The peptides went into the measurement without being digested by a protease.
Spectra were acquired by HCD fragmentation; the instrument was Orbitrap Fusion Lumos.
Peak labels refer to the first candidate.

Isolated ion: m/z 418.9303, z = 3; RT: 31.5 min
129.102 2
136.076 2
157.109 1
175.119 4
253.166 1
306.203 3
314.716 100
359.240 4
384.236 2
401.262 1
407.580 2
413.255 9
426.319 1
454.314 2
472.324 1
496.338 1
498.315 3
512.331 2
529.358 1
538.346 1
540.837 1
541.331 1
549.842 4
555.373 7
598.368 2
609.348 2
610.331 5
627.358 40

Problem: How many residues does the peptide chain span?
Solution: A total of 11 residues.

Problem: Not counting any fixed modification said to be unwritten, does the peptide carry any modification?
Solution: No, none.

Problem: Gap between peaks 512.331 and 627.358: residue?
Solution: Between the peaks lies a gap of 115.027, matching aspartate (D), for which the residue mass is 115.027.

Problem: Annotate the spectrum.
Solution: 157.109 y1-18, 175.119 y1, 306.203 y5-17^2, 314.716 y5^2, 359.240 y3, 384.236 b4, 413.255 precursor-17^3, 454.314 internal IRAL, 498.315 y4-17, 512.331 b5, 540.837 b10^2, 541.331 y10-17^2, 549.842 y10^2, 609.348 b6-18, 610.331 b6-17, 627.358 b6

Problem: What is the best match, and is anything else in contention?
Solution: RGIGKDIRALR
P(correct): 0.99

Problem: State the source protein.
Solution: Apolipoprotein L1 (APOL1, O14791), residues 277 to 287.

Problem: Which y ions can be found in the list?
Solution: y1, y3, y5 and y10.

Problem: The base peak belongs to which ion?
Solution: m/z 314.716 is y5^2: the last 5 residues (IRALR), charge 2+.